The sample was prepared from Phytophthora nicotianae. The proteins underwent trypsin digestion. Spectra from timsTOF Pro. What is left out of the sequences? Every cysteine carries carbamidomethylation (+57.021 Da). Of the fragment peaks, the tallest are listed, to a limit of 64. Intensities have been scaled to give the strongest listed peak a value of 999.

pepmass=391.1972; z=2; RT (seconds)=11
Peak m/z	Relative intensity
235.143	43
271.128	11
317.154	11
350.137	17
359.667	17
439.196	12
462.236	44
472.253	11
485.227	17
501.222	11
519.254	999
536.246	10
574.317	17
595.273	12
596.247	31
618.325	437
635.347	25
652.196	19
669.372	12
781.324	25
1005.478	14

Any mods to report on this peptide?
No reportable modification.

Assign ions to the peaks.
462.236 y4
519.254 y5
618.325 y6
235.143 a2

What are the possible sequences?
YVGGETR
Confidence: high, 90%

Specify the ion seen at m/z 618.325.
Identity of m/z 618.325: y6 - the last 6 residues (VGGETR), charge 1+.

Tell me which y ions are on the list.
y4, y5 and y6.

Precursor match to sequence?
We calculate m/z 391.1956, so the error is +4.1 ppm.

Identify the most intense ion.
That peak, m/z 519.254, is y5: the last 5 residues (GGETR), charge 1+.